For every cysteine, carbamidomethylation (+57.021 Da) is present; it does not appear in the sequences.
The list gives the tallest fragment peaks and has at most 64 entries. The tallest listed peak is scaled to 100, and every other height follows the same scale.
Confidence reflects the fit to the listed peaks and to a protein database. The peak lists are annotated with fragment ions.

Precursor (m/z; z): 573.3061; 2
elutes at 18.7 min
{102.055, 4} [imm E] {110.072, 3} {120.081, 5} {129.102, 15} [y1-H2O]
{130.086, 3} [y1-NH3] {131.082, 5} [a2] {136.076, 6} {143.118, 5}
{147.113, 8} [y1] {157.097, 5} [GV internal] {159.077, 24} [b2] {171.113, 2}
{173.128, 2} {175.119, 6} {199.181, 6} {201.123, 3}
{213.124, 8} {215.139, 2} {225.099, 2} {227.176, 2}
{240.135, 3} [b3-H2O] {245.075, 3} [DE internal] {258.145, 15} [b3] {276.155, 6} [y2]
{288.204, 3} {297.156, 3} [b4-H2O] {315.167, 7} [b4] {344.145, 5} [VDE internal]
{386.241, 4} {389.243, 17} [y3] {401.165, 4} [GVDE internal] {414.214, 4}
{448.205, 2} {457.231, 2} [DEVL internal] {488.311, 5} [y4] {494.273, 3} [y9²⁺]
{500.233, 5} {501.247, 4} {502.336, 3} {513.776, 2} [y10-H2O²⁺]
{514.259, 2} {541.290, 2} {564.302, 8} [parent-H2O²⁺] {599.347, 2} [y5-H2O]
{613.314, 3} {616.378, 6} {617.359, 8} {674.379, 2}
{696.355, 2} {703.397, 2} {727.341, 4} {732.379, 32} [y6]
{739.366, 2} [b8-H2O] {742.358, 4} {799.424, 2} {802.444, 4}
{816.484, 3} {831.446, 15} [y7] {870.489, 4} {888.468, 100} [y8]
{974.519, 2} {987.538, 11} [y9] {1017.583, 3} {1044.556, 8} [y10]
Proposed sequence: TGVGVDEVLEK
Posterior probability: 0.99
Modifications: none | Elemental formula: C49H84N12O19 | Calculated mass: 1144.5976 Da | Intensity explained: 71% | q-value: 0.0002 | Protein match: Elongation factor 4 (lepA, Q9KPB0) | Protein's organism: Vibrio cholerae | Stretches of unproven order: D6-E7

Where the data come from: The material is from Vibrio cholerae O1 biovar El Tor str. N16961. Sample details: strain: N16961; material: membrane fraction; fraction: gel band 10. The digesting enzyme was trypsin. The data come from Orbitrap Fusion Lumos.